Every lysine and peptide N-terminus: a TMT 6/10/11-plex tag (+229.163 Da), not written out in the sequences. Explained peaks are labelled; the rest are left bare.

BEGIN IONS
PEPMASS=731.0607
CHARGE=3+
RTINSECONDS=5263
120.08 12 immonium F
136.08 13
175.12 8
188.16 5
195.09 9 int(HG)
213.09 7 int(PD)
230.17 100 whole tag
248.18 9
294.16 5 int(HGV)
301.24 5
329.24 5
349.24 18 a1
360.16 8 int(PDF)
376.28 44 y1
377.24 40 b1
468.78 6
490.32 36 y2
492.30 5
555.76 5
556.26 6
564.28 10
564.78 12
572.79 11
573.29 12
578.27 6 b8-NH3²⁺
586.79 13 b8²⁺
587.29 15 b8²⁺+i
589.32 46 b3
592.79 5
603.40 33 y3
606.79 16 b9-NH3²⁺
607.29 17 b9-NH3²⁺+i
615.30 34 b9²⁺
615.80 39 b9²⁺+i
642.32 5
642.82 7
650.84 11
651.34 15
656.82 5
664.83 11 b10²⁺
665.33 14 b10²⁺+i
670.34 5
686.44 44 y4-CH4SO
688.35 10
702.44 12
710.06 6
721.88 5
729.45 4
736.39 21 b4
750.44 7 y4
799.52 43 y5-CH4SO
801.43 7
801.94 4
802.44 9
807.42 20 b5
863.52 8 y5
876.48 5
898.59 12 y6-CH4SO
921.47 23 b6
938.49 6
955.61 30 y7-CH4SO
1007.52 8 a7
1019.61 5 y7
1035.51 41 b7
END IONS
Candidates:
* FPDFANNHGVLM(+15.99)LNK - very strong
Modifications: oxidation on M12
Formula: C94[13C]8H157N23[15N]2O26S
Theoretical neutral mass: 2190.1661 Da
Matched intensity: 77%
Precursor neutral mass: 2190.160 Da
Stretches of unproven order: P2-D3

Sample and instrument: Biological source: Drosophila melanogaster. Thoraces (50 per sample) homogenised in 8 M urea, LysC/trypsin digestion, TMT 10-plex labelling, pooled, basic pH reverse-phase fractionation, acidic pH C18 nanoLC-MS/MS on Orbitrap Fusion, data-dependent HCD. Sample conditions: run type: fraction series; strain: w1118; material: thorax (skeletal muscle), male; mixed conditions: age 1 week and 8 weeks; fraction: 11. Proteins were cut into peptides with trypsin. These are HCD spectra acquired on Orbitrap Fusion.